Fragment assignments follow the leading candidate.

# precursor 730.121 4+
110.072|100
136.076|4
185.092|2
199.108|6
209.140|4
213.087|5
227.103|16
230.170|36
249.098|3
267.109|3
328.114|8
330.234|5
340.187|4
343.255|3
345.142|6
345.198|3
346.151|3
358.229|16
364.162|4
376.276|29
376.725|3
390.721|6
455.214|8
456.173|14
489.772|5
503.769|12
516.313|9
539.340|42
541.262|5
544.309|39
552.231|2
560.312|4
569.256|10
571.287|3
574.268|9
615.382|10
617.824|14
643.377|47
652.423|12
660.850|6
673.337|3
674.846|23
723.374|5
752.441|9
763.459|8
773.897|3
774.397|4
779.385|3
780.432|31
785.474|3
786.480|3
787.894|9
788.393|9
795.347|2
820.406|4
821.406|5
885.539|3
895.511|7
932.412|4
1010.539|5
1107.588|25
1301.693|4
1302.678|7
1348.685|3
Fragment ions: H immonium (110.072), Y immonium (136.076), internal-PD-CO (185.092), internal-PE-CO (199.108), internal-PD (213.087), internal-PE (227.103), intact tag (230.170), internal-EH-H2O (249.098), internal-EH (267.109), internal-PDD (328.114), a2+ (330.234), internal-PEI (340.187), internal-HPE-H2O (346.151), b2+ (358.229), internal-HPE (364.162), y1+ (376.276), b5++ (390.721), internal-PEID (455.214), internal-DNPE (456.173), b7++ (503.769), a3+ (516.313), y2+ (539.340), b3+ (544.309), b8++ (560.312), internal-PEIDN (569.256), b13+++ (571.287), a4+ (615.382), b9++ (617.824), b4+ (643.377), y3+ (652.423), b10++ (674.846), b11++ (723.374), a5+ (752.441), y4-NH3+ (763.459), b12-NH3++ (779.385), b5+ (780.432), b12++ (787.894), b12++ isotope (788.393), y5+ (895.511), y6+ (1010.539), y7+ (1107.588), b10+ (1348.685)
Leading candidate: (+229.16)-GAWVHPEIDNPEHVPDDQIYK(+229.16)
Estimated probability: 99%
Molecular formula: C127[13C]8H199N31[15N]2O39
Monoisotopic mass: 2916.4812 Da
Share of listed intensity explained: 87%
Bond coverage: 17 of 20
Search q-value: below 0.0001
Organism: Danio rerio
Order not fixed by the main ion series: G1-A2, P6-E7, D17-Q18
Looks chimeric with: (+229.16)-DNDVFVYK(+229.16) [z=2] - b3+ (574.268), b4+ (673.337), y4+ (785.474), b5+ (820.406)

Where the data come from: The analysed material came from Danio rerio. Conditions of this sample: material: testis; time: 21 days exposure. The digest was prepared with trypsin. Note that the instrument was Q Exactive.